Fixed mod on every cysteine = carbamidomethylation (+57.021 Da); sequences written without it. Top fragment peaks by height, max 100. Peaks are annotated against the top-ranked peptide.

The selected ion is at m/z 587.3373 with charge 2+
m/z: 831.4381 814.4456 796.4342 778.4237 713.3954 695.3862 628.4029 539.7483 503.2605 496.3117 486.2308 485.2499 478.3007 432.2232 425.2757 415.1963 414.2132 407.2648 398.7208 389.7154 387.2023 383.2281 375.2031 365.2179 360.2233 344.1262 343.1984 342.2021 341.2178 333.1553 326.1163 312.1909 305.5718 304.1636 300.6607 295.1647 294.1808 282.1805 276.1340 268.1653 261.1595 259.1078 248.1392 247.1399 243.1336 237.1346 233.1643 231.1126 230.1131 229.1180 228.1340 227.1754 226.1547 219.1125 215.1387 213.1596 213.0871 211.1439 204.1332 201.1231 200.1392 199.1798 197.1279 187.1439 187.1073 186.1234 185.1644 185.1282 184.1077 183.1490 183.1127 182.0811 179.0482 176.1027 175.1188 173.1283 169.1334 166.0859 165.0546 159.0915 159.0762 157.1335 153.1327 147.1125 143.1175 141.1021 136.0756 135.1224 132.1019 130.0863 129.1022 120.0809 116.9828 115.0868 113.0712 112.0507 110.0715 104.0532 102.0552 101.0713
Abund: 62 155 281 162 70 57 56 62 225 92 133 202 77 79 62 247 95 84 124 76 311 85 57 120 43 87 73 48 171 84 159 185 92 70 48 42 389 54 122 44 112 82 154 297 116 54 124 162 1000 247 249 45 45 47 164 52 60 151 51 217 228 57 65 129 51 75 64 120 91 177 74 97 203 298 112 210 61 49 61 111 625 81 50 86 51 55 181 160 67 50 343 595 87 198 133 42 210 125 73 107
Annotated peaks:
- 101.0713: a(1)
- 120.0809: imm. F
- 159.0762: y(1)-17
- 176.1027: y(1)
- 228.1340: internal-GVA
- 230.1131: y(2)-17
- 247.1399: y(2)
- 248.1392: a(2)
- 259.1078: b(2)-17
- 268.1653: internal-VAP
- 276.1340: b(2)
- 282.1805: internal-APL
- 294.1808: internal-PLT-18
- 304.1636: internal-FGV
- 312.1909: internal-PLT
- 333.1553: b(3)
- 343.1984: y(3)-17
- 360.2233: y(3)
- 375.2031: internal-FGVA
- 383.2281: internal-APLT
- 414.2132: b(4)-18
- 415.1963: b(4)-17
- 425.2757: internal-PLTI
- 432.2232: b(4)
- 485.2499: b(5)-18
- 486.2308: b(5)-17
- 496.3117: internal-PLTIA
- 503.2605: b(5)
- 695.3862: b(7)-18
- 713.3954: b(7)
- 796.4342: b(8)-18
- 814.4456: b(8)
Potential peptides:
- QFGVAPLTIAR[Deamidated], probability 0.90
Modified residues: citrullination on R11
Bonds covered: 8 of 10
From protein: Collagen alpha-3(VI) chain (Col6a3, E9PWQ3)
Location: 1358-1368
Observed mass: 1172.660 Da
Order taken from the database: Q1-F2, P6-L7

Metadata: Sample species: Mus musculus. Conditions of this sample: treatment: pulsed SILAC heavy lysine diet. The digestion used trypsin. The spectra were recorded with HCD fragmentation.